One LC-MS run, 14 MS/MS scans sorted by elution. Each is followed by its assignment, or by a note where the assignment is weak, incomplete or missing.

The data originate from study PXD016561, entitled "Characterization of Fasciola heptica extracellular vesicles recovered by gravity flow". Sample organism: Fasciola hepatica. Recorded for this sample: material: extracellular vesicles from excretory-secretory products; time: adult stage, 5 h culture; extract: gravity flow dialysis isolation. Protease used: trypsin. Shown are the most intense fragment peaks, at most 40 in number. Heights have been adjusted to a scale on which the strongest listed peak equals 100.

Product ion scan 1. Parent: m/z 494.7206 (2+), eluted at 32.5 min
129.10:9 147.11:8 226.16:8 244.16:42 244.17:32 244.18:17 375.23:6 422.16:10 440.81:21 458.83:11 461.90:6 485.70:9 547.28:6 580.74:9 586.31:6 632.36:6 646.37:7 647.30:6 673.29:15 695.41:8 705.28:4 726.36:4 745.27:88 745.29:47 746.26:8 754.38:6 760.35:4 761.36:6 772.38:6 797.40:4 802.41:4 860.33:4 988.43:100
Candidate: no reliable match
Precursor neutral mass: 987.427 Da

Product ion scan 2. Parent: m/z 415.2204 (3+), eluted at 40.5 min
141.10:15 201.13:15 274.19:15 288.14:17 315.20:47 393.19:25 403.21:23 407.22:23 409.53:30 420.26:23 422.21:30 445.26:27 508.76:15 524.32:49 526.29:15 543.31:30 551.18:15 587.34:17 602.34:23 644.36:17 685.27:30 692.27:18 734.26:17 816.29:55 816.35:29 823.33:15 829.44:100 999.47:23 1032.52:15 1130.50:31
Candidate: none found
Precursor neutral mass: 1242.639 Da

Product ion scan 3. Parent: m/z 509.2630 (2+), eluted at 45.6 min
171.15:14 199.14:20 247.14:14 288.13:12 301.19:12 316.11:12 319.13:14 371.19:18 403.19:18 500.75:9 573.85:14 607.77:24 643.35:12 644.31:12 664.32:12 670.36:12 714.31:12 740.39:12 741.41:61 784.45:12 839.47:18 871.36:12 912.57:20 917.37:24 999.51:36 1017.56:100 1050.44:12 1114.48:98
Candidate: FEAYFGRK - weak, 60%
Precursor neutral mass: 1016.511 Da
Peak assignments: 670.36 [y5+] | 741.41 [y6+ +A] | 500.75 [prec-NH3++]

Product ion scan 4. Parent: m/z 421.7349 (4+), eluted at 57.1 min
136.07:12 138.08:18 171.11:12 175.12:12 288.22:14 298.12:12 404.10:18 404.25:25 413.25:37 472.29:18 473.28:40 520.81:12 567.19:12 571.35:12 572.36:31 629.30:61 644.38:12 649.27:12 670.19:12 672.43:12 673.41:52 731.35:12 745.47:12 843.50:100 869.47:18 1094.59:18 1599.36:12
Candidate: no confident match
Precursor neutral mass: 1682.910 Da

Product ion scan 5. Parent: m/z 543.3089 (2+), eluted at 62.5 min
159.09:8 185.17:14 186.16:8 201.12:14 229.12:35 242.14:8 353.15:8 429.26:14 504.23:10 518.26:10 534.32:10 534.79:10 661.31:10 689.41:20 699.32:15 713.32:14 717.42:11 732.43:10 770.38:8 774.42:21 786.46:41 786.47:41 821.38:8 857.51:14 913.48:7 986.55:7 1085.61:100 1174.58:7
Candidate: DLAPSWIRK - moderate, 75%
Precursor neutral mass: 1084.603 Da
Peak assignments: 689.41 [y5+] | 786.46 [y6+ +P] | 857.51 [y7+ +A] | 429.26 [y7++] | 229.12 [b2+ +DL] | 201.12 [a2+] | 534.79 [prec-NH3++]

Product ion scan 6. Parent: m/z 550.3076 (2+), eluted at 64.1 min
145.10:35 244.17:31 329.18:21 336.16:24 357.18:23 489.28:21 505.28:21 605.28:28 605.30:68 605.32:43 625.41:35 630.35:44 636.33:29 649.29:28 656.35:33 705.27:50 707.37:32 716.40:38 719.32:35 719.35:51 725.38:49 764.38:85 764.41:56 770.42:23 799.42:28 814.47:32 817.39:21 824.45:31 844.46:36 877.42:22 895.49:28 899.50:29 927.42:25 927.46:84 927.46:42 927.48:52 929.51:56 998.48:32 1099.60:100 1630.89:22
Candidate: GIDALGLAQNK - moderate, 70%
Precursor neutral mass: 1098.601 Da
Peak assignments: 630.35 [y6+] | 814.47 [y8+ +AL] | 929.51 [y9+ +D] | 357.18 [b4+] | 329.18 [a4+]

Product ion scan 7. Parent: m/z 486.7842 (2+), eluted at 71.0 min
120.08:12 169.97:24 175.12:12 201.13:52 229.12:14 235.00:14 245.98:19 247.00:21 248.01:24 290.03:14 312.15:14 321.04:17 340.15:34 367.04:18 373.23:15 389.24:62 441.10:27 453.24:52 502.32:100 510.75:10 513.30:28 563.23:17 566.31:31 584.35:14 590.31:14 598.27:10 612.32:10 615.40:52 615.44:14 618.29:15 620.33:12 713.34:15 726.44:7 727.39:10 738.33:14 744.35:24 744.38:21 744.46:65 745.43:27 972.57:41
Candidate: unknown
Precursor neutral mass: 971.554 Da

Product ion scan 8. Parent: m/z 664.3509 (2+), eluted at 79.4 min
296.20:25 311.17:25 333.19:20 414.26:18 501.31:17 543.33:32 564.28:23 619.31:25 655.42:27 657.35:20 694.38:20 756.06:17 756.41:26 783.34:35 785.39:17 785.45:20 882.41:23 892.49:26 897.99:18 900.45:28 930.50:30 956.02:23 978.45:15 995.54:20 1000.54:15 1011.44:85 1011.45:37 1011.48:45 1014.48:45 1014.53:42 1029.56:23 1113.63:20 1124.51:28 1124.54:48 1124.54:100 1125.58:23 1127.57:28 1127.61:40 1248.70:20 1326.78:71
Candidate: VTLNDQNPLWK - strong, 90%
Matched intensity: 23%
Precursor neutral mass: 1326.687 Da
Peak assignments: 333.19 [y2+ +WK] | 543.33 [y4+ +PL] | 657.35 [y5+ +N] | 785.45 [y6+ +Q] | 900.45 [y7+ +D] | 1014.48 [y8+ +N] | 1127.57 [y9+ +L] | 564.28 [y9++] | 785.39 [b7+] | 882.41 [b8+ +P] | 296.20 [b3-H2O+]

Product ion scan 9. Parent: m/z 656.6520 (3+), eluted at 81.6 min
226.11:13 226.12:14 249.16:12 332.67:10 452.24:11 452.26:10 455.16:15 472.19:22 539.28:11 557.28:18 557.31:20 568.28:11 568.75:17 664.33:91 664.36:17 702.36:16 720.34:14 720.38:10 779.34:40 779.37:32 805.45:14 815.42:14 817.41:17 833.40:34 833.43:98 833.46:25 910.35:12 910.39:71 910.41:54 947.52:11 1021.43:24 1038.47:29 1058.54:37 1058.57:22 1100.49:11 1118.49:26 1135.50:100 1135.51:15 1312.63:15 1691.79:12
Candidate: unassigned
Precursor neutral mass: 1966.934 Da

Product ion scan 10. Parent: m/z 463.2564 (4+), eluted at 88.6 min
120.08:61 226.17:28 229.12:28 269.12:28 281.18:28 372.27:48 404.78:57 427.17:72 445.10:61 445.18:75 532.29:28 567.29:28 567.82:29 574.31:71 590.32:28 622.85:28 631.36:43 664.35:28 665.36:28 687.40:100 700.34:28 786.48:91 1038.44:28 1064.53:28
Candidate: FKEIAQAFEVISDPKK - very weak, 30%
Precursor neutral mass: 1848.996 Da
Peak assignments: 574.31 [y5+] | 687.40 [y6+ +I] | 786.48 [y7+ +V] | 1064.53 [b9+] | 120.08 [Imm-F]

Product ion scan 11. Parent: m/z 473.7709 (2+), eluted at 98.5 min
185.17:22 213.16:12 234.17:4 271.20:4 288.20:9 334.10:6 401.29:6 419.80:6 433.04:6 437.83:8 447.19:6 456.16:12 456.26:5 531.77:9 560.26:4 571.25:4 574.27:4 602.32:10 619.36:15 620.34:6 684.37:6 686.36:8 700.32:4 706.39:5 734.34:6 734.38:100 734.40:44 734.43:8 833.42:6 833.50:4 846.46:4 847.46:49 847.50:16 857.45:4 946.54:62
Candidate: VLNTKSER - very weak, 35%
Precursor neutral mass: 945.527 Da
Peak assignments: 620.34 [y5+] | 734.38 [y6+ +N] | 847.46 [y7+ +L] | 213.16 [b2+ +VL] | 602.32 [y5-H2O+] | 185.17 [a2+]

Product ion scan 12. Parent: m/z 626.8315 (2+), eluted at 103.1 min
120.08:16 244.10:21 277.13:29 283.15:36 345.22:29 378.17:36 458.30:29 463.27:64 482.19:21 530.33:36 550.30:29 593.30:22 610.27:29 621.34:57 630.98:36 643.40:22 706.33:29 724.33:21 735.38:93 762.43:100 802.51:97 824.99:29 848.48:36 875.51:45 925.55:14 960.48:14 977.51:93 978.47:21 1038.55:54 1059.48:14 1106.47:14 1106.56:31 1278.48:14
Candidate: VDYISAGWLTK - moderate, 65%
Precursor neutral mass: 1251.648 Da
Peak assignments: 762.43 [y7+] | 875.51 [y8+ +I] | 1038.55 [y9+ +Y] | 378.17 [b3+ +VDY] | 706.33 [b7+] | 1106.56 [b10+ +WLT]

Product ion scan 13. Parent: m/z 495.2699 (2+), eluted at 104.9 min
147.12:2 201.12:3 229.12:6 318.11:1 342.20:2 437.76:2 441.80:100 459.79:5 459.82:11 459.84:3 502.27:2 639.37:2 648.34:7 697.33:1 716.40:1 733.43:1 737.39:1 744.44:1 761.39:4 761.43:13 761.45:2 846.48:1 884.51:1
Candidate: DLLEQMIK - moderate, 80%
Precursor neutral mass: 988.525 Da
Peak assignments: 648.34 [y5+] | 761.43 [y6+ +L] | 437.76 [y7++ +L] | 229.12 [b2+ +DL] | 342.20 [b3+ +L] | 502.27 [y4-NH3+] | 201.12 [a2+]

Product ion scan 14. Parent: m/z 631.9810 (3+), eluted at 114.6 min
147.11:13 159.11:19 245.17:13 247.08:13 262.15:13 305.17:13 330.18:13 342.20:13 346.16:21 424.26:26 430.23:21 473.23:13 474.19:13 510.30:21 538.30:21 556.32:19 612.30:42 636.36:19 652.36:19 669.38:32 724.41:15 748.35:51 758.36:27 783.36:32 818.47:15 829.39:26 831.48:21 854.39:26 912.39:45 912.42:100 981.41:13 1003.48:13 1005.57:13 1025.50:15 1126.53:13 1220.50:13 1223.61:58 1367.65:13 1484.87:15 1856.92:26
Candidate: unidentified
Precursor neutral mass: 1892.921 Da